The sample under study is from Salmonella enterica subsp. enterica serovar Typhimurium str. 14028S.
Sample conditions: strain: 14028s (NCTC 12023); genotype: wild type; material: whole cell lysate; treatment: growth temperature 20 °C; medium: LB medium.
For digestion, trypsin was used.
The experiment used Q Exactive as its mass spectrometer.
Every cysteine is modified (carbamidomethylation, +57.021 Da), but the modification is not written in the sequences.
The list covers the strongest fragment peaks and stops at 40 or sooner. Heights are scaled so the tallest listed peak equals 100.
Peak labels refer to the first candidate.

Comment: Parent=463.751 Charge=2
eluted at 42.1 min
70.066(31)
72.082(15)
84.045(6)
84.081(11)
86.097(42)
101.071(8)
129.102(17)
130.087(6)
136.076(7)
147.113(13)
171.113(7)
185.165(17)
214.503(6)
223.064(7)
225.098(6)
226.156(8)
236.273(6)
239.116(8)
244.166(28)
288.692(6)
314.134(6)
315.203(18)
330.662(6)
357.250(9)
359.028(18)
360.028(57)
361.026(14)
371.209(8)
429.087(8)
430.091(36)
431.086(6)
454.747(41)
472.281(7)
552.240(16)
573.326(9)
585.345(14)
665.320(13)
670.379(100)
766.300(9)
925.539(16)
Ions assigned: 147.113 (y1) | 244.166 (y2) | 357.250 (y3) | 472.281 (y4) | 573.326 (y5) | 670.379 (y6) | 371.209 (y7++) | 129.102 (y1-H2O) | 130.087 (y1-NH3) | 226.156 (y2-H2O) | 239.116 (b3-H2O) | 552.240 (b6-H2O) | 665.320 (b7-H2O) | 101.071 (a1) | 454.747 (precursor-H2O++) | 314.134 (int(PTD)) | 70.066 (imm P) | 84.045 (imm Q-NH3) | 84.081 (imm K-NH3) | 86.097 (imm L/I)
First choice: QGAPTDLPK - firm
Modified residues: none; Formula: C40H67N11O14; Intensity explained: 58%; Bonds covered: 7 of 8; Measured neutral mass: 925.487 Da